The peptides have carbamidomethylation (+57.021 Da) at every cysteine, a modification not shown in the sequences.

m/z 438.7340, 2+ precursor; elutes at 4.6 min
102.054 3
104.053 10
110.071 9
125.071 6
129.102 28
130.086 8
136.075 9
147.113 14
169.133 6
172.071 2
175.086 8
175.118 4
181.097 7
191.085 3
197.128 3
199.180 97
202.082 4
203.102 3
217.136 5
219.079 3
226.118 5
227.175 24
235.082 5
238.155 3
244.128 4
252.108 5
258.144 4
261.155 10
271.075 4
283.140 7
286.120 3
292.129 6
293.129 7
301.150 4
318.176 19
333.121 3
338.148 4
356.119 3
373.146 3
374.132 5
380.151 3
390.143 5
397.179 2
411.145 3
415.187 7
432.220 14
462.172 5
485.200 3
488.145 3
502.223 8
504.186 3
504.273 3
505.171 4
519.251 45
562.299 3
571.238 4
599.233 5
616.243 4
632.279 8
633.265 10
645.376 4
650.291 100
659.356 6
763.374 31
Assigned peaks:
  104.053 M immonium
  129.102 y1-H2O
  130.086 y1-NH3
  147.113 y1
  172.071 internal NG
  191.085 internal MS-CO
  199.180 a2
  202.082 internal SN
  219.079 internal MS
  227.175 b2
  244.128 y2-NH3
  261.155 y2
  301.150 y3-NH3
  318.176 y3
  333.121 internal MSN
  373.146 internal SNGN
  390.143 internal MSNG
  432.220 y4
  502.223 y5-NH3
  519.251 y5
  632.279 y6-H2O
  633.265 y6-NH3
  650.291 y6
  763.374 y7
Call: LLMSNGNK (0.99)
Formula: C36H65N11O12S
Calculated monoisotopic mass: 875.4535 Da
Share of listed intensity explained: 71%
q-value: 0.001
Neutral mass: 875.453 Da

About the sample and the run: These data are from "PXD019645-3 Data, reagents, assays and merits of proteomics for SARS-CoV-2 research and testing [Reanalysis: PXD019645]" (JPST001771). The protease used was trypsin. Measurements were performed with Orbitrap Fusion Lumos as the instrument.